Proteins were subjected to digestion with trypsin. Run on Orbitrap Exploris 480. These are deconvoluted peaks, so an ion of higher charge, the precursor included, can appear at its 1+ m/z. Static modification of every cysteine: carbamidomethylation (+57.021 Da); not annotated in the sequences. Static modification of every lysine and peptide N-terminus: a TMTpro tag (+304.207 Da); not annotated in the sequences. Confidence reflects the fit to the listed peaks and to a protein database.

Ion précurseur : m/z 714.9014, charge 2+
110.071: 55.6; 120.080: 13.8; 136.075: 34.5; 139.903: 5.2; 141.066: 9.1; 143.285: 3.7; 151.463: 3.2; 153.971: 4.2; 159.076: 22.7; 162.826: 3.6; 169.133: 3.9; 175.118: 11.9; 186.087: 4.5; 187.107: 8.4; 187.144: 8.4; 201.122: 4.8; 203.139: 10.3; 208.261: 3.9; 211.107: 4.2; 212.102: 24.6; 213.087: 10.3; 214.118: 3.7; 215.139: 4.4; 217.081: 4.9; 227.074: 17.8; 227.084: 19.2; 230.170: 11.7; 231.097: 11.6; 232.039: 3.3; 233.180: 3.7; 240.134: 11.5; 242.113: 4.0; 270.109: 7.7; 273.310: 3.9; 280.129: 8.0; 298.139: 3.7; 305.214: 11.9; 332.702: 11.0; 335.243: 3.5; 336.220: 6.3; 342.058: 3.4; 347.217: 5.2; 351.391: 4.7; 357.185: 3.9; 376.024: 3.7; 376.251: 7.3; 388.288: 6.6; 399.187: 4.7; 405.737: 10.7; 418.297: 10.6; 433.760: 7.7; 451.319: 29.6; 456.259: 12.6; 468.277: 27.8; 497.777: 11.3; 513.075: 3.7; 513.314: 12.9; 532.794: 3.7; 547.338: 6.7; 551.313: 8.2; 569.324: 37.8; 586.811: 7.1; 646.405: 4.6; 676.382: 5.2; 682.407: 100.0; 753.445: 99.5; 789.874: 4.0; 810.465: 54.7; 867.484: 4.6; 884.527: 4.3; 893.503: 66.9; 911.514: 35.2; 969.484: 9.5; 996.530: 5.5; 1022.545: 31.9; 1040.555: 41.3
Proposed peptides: {"YTLAGTEVSAL": "secure, 99%"}
Explained intensity: 58%; Bonds covered: 8 of 10; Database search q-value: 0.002; Observed mass: 1427.788 Da; Stretches of unproven order: V8-S9, A10-L11
Fragment matches:
- 682.407: b3
- 753.445: b4
- 893.503: b6-H2O
- 810.465: b5
- 1040.555: b7
- 569.324: b2
- 911.514: b6
- 136.075: immonium Y
- 1022.545: b7-H2O
- 468.277: b1
- 159.076: int(GT)
- 305.214: tag ion
- 231.097: int(TE)
- 203.139: y2
- 213.087: int(TE-H2O)
- 141.066: int(GT-H2O)
- 187.144: int(TL-CO)
- 187.107: int(VS)
- 551.313: b2-H2O
- 215.139: int(TL)